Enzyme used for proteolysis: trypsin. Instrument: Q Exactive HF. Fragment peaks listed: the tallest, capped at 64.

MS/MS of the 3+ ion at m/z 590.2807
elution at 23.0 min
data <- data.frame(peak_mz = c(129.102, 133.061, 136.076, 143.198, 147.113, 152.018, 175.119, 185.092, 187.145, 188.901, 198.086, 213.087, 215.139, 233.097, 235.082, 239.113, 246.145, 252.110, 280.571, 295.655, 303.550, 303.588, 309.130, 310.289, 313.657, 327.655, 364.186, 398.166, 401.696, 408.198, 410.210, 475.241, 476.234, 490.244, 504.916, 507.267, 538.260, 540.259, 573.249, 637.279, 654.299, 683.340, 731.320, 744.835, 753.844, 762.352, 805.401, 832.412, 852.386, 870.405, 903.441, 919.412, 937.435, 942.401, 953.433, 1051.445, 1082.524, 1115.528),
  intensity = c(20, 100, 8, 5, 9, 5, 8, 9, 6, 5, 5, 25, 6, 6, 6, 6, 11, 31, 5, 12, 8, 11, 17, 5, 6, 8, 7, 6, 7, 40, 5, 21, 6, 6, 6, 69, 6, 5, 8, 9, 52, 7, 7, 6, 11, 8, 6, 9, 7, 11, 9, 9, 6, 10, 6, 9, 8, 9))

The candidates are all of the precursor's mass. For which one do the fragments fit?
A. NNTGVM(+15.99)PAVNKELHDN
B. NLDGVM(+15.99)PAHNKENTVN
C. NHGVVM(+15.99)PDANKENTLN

The peptide is NHGVVM(+15.99)PDANKENTLN (C).

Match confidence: 99%
Peaks accounted for: 133.06 = y1, 246.15 = y2, 832.41 = y7, 903.44 = y8, 1115.53 = y10, 252.11 = b2, 309.13 = b3, 408.20 = b4, 507.27 = b5, 654.30 = b6, 327.66 = b6^2, 937.44 = b9, 1051.45 = b10, 762.35 = b14^2, 573.25 = y5-NH3, 235.08 = b2-NH3, 490.24 = b5-NH3, 637.28 = b6-NH3, 919.41 = b9-H2O, 753.84 = b14-NH3^2, 185.09 = int(PD-CO), 187.15 = int(TL-CO), 213.09 = int(PD), 215.14 = int(TL), 398.17 = int(PDAN)